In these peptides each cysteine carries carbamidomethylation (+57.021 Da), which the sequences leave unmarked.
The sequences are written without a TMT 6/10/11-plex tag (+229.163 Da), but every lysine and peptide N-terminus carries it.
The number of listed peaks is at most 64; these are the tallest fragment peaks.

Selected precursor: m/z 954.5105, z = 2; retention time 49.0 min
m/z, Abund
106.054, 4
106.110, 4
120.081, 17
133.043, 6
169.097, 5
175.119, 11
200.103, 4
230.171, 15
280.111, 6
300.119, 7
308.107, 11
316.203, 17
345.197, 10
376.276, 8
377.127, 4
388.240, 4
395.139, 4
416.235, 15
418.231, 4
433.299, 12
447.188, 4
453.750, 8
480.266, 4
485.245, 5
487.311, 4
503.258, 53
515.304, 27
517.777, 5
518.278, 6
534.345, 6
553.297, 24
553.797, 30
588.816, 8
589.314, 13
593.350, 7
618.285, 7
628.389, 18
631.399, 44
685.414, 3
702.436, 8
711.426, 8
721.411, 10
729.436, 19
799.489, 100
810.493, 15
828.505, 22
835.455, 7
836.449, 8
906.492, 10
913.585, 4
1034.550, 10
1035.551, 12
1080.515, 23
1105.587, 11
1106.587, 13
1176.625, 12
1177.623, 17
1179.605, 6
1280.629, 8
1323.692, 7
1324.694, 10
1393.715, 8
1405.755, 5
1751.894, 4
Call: DAVITVPAFFN[+0.9840]QAER
Assignment confidence: 0.99
PTMs: deamidation on N11
Chemical formula: C84[13C]4H135N20[15N]O26
Mass error: +3.8 ppm
Explained intensity: 37%
Cleavages seen: 9 of 14
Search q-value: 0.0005
Residues whose order the peaks leave open: P7-F10, Q12-E14
Assignments:
y_1: 175.12
y_4: 503.26
y_5: 618.29
y_9: 1080.52
y_11: 1280.63
y_12: 1393.72
b_1: 345.20
b_2: 416.24
b_3: 515.30
b_4: 628.39
b_5: 729.44
b_6: 828.51
b_11: 1405.76
y_4-H2O: 485.25
b_5-H2O: 711.43
b_6-H2O: 810.49
a_2: 388.24
a_3: 487.31
imm. F: 120.08
cleaved tag: 230.17

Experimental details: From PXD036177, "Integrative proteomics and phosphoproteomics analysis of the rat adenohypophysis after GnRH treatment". Source species: Rattus norvegicus. Experimental condition: material: adenohypophysis; multiplexed conditions: negative control and GnRH (gonadorelin) treated. Enzyme: trypsin. Acquired on Q Exactive HF with HCD.